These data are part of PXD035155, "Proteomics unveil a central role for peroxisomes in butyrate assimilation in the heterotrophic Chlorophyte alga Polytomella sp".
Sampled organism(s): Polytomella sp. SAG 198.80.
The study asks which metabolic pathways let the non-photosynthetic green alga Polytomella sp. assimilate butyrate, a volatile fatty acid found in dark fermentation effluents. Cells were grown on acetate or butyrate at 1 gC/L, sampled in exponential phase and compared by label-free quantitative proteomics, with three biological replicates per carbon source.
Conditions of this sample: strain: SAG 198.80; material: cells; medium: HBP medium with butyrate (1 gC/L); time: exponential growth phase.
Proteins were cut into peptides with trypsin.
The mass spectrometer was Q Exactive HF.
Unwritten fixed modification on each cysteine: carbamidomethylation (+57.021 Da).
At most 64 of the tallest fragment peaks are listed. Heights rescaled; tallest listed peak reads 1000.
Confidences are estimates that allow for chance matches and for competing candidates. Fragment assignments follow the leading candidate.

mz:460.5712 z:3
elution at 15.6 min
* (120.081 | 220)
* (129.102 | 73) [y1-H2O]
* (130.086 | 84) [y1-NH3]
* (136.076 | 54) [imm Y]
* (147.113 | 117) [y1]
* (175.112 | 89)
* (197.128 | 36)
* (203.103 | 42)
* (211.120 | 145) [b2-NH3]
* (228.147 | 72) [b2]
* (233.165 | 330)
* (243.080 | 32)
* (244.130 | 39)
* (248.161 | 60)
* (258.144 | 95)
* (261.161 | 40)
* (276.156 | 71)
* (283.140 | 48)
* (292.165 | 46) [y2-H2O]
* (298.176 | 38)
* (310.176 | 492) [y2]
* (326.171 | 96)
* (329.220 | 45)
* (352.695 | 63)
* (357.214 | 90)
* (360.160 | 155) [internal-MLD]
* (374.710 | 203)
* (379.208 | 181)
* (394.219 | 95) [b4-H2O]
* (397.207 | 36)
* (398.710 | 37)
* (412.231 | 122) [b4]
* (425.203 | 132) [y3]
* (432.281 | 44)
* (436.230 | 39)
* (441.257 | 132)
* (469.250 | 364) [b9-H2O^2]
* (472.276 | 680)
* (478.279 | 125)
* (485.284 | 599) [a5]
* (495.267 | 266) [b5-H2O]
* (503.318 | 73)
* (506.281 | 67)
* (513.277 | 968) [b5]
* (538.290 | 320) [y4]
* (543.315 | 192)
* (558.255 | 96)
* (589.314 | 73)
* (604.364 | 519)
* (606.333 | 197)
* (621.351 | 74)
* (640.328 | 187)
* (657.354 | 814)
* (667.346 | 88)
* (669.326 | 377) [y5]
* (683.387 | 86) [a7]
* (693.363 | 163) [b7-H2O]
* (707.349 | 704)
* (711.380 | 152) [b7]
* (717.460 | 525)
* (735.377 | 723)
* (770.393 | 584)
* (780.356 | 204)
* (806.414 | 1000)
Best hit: ARPSTPTMLDYK - 99%
Mods: none
Molecular formula: C60H98N16O19S
Calculated mass: 1378.6915 Da
Share of listed intensity explained: 35%
Cleavages seen: 8 of 11
Measured neutral mass: 1378.692 Da